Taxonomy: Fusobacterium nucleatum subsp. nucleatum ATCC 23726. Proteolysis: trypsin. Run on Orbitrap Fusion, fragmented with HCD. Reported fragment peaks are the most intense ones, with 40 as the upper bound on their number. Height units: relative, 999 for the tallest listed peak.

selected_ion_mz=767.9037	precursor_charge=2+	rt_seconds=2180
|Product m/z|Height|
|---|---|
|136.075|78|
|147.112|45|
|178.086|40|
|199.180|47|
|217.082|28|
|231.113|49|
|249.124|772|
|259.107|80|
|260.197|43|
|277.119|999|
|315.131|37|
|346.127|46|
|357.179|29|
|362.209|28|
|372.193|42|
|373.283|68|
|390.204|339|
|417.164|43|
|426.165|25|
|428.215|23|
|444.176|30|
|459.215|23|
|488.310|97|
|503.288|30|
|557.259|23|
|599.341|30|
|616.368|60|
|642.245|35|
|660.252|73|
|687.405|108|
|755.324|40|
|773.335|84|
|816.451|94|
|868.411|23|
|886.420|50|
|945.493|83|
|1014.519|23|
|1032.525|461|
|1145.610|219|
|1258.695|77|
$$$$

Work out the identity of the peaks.
147.112 [y_1 +K], 260.197 [y_2 +L], 373.283 [y_3 +L], 488.310 [y_4 +D], 616.368 [y_5 +Q], 687.405 [y_6 +A], 816.451 [y_7 +E], 945.493 [y_8 +E], 1032.525 [y_9 +S], 1145.610 [y_10 +I], 1258.695 [y_11 +L], 277.119 [b_2 +(ac)-AY], 390.204 [b_3 +L], 503.288 [b_4 +I], 599.341 [y_5-17], 1014.519 [y_9-18], 259.107 [b_2-18], 372.193 [b_3-18], 249.124 [a_2], 362.209 [a_3], 217.082 [int. SE], 315.131 [int. AQD], 346.127 [int. SEE], 357.179 [int. QDL], 417.164 [int. SEEA], 428.215 [int. AQDL], 444.176 [int. EAQD], 136.075 [Imm-Y]

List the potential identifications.
(ac)-AYLISEEAQDLLK
Certainty: 0.99